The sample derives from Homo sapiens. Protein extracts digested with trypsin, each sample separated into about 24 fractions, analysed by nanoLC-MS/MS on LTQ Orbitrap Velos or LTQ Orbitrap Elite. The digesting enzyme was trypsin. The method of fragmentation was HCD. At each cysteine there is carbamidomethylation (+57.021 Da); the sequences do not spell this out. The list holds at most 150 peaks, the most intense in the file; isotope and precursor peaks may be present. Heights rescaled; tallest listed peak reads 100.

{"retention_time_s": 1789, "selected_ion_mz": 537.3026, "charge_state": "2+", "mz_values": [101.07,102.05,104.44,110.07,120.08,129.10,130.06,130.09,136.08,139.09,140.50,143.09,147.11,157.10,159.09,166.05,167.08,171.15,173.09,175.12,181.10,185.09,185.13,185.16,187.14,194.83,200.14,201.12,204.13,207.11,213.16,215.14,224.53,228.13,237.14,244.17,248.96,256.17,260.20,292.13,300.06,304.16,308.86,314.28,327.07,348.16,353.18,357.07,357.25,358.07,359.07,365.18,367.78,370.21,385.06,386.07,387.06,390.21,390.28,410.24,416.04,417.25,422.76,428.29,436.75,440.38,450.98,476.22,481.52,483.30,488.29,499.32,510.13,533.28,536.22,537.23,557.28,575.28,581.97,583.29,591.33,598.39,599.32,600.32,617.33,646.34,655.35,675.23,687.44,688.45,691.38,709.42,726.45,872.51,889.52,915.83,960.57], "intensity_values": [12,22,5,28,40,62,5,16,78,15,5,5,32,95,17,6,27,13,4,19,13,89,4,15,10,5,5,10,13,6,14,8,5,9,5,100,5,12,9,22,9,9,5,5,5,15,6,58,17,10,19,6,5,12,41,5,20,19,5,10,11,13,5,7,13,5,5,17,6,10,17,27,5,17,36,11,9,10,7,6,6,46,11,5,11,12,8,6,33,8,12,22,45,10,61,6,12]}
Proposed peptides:
#1 (ac)-AAYQVAALPK (prob. 0.99)
Modifications: acetylation on the N-terminus | Theoretical neutral mass: 1072.5917 Da | Cleavages seen: 8 of 9 | Protein: 2-iminobutanoate/2-iminopropanoate deaminase (RIDA, P52758) | Protein positions: 108-117 | Organism: Homo sapiens | Residues whose order the peaks leave open: A1-A2
Peak assignments: imm Q 101.07; y1-H2O 129.10; y1-NH3 130.09; imm Y 136.08; y1 147.11; a2 157.10; b2-H2O 167.08; b2 185.09; internal-AL 185.13; internal-QV-CO 200.14; internal-QV 228.13; y2 244.17; internal-AAL 256.17; internal-YQ 292.13; b3 348.16; y3 357.25; internal-QVAA 370.21; y4 428.29; y8-NH3²⁺ 436.75; b4 476.22; y5 499.32; b5-H2O 557.28; b5 575.28; y6 598.39; y7-NH3 709.42; y7 726.45; y8 889.52